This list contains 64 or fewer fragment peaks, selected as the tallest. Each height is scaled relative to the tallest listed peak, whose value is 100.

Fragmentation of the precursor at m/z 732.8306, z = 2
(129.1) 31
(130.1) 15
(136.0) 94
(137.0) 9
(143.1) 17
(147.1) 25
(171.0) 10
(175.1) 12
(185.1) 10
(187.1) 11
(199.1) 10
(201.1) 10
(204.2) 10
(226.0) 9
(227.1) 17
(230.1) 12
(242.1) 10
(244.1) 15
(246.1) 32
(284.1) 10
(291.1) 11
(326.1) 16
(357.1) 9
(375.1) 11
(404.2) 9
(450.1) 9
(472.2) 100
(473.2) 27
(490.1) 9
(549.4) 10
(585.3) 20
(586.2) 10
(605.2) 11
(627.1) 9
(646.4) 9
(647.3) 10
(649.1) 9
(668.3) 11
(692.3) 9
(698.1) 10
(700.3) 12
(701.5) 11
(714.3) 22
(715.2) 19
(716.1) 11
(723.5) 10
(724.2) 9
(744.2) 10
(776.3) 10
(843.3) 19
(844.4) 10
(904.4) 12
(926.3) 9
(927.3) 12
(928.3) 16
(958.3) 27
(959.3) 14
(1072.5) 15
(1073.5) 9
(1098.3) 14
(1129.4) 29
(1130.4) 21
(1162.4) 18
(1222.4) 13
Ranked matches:
1. GDYGNDEELPEVK | 99%
Bonds covered: 9 of 12 | Observed mass: 1463.647 Da | Order taken from the database: G1-Y3, P10-E11
Annotated peaks: 129.1 y1-H2O, 136.0 imm Y, 147.1 y1, 246.1 y2, 357.1 y3-H2O, 375.1 b4-H2O or y3, 472.2 y4, 473.2 y4 isotope, 490.1 b5-NH3, 585.3 y5, 586.2 y5 isotope, 714.3 y6, 843.3 y7, 844.4 y7 isotope, 958.3 y8, 959.3 y8 isotope, 1072.5 y9, 1073.5 y9 isotope, 1129.4 y10, 1130.4 y10 isotope

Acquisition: Taxonomy: Exaiptasia diaphana. Sample conditions: material: host tissue fraction (symbionts removed). Digestion: trypsin. Fragmentation by HCD; spectra measured on Orbitrap Fusion Lumos. Expect fragment mass errors of up to 0.5 m/z.